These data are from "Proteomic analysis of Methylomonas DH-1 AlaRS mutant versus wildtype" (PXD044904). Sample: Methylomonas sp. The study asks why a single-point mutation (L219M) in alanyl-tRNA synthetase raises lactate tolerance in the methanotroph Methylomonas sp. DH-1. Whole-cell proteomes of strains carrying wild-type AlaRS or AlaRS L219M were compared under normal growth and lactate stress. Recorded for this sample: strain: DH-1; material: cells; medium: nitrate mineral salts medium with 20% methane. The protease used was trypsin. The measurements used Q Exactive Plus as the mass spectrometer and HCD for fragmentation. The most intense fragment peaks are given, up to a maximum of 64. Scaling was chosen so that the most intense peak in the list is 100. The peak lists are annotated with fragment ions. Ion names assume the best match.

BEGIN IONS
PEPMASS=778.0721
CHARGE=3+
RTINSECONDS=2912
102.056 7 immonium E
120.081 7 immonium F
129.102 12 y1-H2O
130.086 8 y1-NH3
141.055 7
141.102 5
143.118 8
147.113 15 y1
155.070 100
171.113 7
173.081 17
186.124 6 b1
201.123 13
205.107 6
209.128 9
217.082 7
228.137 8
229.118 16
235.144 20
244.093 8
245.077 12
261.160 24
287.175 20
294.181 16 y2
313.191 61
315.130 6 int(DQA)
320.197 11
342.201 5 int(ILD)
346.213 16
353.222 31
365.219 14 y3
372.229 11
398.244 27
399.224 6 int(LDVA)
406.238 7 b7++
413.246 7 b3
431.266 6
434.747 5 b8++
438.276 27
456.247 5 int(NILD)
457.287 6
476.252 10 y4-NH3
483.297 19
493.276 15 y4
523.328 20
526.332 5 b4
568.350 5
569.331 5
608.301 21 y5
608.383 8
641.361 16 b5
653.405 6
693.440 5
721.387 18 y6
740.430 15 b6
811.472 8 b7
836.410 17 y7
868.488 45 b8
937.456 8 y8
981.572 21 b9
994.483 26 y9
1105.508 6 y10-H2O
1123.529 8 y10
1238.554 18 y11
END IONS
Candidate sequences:
* [Carbamidomethyl]-KNILDVAGLLDEGTDIDQAFK, probability 0.85
Mods: carbamidomethylation on the N-terminus
Monoisotopic mass: 2331.1958 Da
Mass error: -0.6 ppm
Intensity explained: 41%
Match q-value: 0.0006
Protein: Na(+)-translocating NADH-quinone reductase subunit C (nqrC, A0A177NBD5)